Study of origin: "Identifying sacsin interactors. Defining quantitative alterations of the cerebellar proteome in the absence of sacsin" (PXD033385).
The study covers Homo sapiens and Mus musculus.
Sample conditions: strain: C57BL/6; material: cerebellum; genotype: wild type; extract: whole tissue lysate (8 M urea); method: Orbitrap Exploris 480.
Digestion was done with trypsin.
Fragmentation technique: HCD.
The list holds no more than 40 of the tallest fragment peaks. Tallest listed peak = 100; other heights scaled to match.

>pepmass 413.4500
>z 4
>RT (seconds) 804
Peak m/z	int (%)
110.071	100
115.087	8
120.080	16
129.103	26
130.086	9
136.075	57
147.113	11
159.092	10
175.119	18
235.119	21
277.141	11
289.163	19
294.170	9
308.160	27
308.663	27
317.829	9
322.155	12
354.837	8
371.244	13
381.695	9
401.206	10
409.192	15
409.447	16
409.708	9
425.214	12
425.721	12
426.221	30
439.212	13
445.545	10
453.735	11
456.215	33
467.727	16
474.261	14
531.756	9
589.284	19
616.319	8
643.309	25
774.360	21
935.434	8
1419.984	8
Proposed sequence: HRWYPHGQYHNR
Reliability: 0.99
Formula: C75H99N27O17 | Precursor error: -0.2 ppm | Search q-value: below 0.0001 | Source protein: Large ribosomal subunit protein mL42 (Mrpl42, Q9CPV3) | Position in protein: 121-132 | Species: Mus musculus | Order not fixed by the main ion series: H1-R2, W3-Y4
Fragment matches: {"y1": 175.119, "y2": 289.163, "y3": 426.221, "y4": 589.284, "y6": 774.360, "y7²⁺": 456.215, "b2": 294.170, "b4": 643.309, "b4²⁺": 322.155, "b6²⁺": 439.212, "b7²⁺": 467.727, "b8²⁺": 531.756, "b8³⁺": 354.837, "b9³⁺": 409.192, "b2-NH3": 277.141, "PH internal": 235.119, "imm. H": 110.071, "imm. Y": 136.075, "imm. W": 159.092}